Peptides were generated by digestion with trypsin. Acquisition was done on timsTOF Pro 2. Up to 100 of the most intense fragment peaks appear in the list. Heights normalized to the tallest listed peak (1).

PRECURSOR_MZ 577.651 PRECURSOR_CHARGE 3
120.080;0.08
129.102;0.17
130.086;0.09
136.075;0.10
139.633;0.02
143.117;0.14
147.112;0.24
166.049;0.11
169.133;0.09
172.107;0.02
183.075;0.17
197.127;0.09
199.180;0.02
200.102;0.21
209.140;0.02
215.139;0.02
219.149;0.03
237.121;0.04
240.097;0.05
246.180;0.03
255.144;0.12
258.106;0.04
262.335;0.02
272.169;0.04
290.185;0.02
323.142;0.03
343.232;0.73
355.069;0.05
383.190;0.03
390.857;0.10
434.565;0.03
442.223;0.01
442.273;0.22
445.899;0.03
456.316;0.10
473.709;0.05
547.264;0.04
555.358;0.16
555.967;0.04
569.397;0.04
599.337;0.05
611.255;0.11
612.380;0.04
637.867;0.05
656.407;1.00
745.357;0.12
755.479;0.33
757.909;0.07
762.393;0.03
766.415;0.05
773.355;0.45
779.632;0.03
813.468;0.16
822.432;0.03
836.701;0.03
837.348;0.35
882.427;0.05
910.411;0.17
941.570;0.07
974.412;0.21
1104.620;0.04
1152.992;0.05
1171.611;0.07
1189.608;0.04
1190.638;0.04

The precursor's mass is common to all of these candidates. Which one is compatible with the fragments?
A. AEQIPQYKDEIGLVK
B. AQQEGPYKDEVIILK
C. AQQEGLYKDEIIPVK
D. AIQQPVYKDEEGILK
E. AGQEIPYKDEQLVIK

Answer C: AQQEGLYKDEIIPVK. Number of matched b and y ions: 3 for A, 4 for B, 11 for C, 1 for D and 1 for E.

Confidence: 99%
Marked peaks:
y1 +K	147.112
y2 +V	246.180
y3 +P	343.232
y4 +I	456.316
y5 +I	569.397
y7 +DE	813.468
y8 +K	941.570
y9 +Y	1104.620
y11++ +GL	637.867
y13++ +QE	766.415
b2 +AQ	200.102
y1-H2O	129.102
y1-NH3	130.086
y13-NH3++	757.909
b2-NH3	183.075
a2	172.107
imm. Y	136.075